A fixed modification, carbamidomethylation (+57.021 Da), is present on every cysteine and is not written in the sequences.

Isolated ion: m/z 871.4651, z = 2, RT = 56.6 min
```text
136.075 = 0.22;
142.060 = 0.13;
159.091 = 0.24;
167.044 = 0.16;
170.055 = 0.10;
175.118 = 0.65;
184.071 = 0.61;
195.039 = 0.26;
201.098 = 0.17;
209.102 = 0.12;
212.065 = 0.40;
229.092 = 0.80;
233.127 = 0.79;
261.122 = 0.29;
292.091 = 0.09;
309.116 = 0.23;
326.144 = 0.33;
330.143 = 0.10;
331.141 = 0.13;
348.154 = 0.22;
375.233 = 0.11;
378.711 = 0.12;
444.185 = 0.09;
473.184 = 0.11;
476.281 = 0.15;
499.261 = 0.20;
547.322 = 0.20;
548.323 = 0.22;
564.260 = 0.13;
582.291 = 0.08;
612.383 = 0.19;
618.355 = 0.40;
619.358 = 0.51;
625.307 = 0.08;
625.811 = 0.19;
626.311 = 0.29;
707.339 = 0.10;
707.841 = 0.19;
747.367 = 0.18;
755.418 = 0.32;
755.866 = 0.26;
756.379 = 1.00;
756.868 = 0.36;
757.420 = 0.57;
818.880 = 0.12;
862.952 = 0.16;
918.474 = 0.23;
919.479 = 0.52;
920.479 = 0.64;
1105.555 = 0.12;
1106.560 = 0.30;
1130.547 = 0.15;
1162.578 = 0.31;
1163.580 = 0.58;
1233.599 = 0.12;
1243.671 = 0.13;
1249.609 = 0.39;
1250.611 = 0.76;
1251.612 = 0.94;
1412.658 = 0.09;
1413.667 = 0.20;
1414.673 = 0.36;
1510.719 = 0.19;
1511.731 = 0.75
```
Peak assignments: y1 175.118 | y5 612.383 | y11 1243.671 | b4 499.261 | b10 1130.547 | b6-H2O 756.379 | prec-NH3^2 862.952
Top hit: NRIDQFGVAEPLVQR
Probability correct: 0.60
Other possibilities: anything else [0.40]
Precursor neutral mass: 1740.916 Da

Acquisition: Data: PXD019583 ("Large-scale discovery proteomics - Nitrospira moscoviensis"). Organism(s): Nitrospira moscoviensis. Conditions of this sample: run type: fraction series; strain: M-1; genome: NZ_CP011801.1; material: cells; medium: NOB mineral salts medium with nitrite; setting: membrane bioreactor, steady state; extract: soluble protein fraction, high pH reversed-phase fractionated; fraction: high pH fraction 5. Protein digestion was performed with trypsin. Data were collected on Q Exactive.